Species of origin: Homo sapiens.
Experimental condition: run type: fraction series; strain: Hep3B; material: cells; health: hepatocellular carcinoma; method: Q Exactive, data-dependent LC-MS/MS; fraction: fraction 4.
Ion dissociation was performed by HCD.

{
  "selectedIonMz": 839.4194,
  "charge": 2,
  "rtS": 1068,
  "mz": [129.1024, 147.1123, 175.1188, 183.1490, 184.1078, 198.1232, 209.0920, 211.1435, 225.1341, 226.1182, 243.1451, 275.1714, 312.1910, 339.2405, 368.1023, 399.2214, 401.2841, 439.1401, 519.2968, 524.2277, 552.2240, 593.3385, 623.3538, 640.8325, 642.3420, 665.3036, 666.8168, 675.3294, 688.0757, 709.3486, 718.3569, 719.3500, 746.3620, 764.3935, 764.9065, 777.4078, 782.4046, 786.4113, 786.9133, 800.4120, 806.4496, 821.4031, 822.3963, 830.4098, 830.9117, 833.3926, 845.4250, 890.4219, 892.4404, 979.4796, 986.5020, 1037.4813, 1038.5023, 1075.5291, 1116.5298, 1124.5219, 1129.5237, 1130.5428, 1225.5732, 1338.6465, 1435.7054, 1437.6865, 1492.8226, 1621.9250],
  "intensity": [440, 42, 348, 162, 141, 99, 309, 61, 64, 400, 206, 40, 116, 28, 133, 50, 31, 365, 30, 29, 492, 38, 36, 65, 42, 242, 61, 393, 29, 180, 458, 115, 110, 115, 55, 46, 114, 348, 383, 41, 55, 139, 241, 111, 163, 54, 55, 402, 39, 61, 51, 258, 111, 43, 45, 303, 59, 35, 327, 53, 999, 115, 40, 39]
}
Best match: NKPLTSFGSAPSSEGAK
Confidence: 0.90
Elemental formula: C72H116N20O26
Calculated mass: 1676.8370 Da
Share of listed intensity explained: 54%
Backbone bonds with an ion: 12 of 16
Protein match: Protein PRRC2C (PRRC2C, Q9Y520)
Residues: 2024-2040
Protein's organism: Homo sapiens
Order not fixed by the main ion series: P11-E14, G15-A16
Fragment matches: 129.10 = y1-H2O, 147.11 = y1, 183.15 = internal PL-CO, 211.14 = internal PL, 225.13 = b2-H2O, 226.12 = b2-NH3, 243.15 = b2, 275.17 = y3, 312.19 = internal PLT, 339.24 = internal KPL, 399.22 = internal PLTS, 623.35 = b6-H2O, 675.33 = y7, 709.35 = y15-H2O(2+), 718.36 = y15(2+), 746.36 = y8, 782.40 = y16(2+), 830.91 = precursor-NH3(2+), 833.39 = y9, 890.42 = y10, 986.50 = b10-NH3, 1037.48 = y11, 1124.52 = y12, 1225.57 = y13, 1338.65 = y14, 1435.71 = y15